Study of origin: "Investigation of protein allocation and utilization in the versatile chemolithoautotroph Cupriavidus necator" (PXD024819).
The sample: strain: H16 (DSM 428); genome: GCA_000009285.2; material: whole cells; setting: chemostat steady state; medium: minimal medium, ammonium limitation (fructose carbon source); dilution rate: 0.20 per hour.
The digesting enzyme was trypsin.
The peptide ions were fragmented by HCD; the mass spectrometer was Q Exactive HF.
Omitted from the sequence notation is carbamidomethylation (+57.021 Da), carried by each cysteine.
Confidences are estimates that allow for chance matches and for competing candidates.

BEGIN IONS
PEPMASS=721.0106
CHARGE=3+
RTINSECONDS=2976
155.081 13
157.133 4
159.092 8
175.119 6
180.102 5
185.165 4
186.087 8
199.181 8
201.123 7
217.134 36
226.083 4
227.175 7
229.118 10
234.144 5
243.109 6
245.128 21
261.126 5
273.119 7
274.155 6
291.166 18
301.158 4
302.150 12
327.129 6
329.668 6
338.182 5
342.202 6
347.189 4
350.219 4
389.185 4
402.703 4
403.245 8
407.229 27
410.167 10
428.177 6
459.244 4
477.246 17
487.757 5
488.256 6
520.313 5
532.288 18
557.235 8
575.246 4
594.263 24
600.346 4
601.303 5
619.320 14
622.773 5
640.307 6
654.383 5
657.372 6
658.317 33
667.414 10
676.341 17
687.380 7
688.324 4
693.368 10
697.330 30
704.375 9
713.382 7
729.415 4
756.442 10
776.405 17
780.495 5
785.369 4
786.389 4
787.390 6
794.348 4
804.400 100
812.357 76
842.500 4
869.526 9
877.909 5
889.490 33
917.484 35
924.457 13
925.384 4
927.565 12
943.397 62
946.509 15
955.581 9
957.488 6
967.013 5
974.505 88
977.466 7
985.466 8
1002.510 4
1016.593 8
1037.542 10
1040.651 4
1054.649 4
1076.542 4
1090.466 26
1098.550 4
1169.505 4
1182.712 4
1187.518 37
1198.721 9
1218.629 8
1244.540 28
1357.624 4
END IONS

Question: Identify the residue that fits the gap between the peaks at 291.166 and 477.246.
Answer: A gap of 186.080 fits tryptophan (W), residue mass 186.079.

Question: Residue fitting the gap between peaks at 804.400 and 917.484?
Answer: A gap of 113.084 fits leucine or isoleucine (L/I), residue mass 113.084.

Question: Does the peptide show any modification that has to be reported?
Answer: Modified: yes (deamidation on N13).

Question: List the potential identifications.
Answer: RFVESGQLGPFMN(+0.98)GYWGSK
Match confidence: 0.99

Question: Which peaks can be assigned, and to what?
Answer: 155.081 -> internal GP | 159.092 -> imm W | 186.087 -> internal GQ | 201.123 -> internal VE-CO | 217.134 -> internal PF-CO | 229.118 -> internal VE | 234.144 -> y2 | 245.128 -> internal PF | 273.119 -> internal SGQ | 291.166 -> y3 | 301.158 -> b5-H2O²⁺ | 302.150 -> internal GPF | 329.668 -> b6-H2O²⁺ | 402.703 -> b7²⁺ | 403.245 -> b3 | 459.244 -> b8²⁺ | 477.246 -> y4 | 487.757 -> b9²⁺ | 532.288 -> b4 | 594.263 -> y10²⁺ | 601.303 -> b5-H2O | 619.320 -> b5 | 622.773 -> y11²⁺ | 640.307 -> y5 | 676.341 -> b6 | 697.330 -> y6 | 776.405 -> a7 | 786.389 -> b7-H2O | 794.348 -> y7-H2O | 804.400 -> b7 | 812.357 -> y7 | 889.490 -> a8 | 917.484 -> b8 | 925.384 -> y8-H2O | 943.397 -> y8 | 946.509 -> a9 | 974.505 -> b9 | 1090.466 -> y9 | 1169.505 -> y10-H2O | 1187.518 -> y10 | 1218.629 -> b11 | 1244.540 -> y11 | 1357.624 -> y12

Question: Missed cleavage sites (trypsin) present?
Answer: Missed cleavages: 1; C-terminal to R1.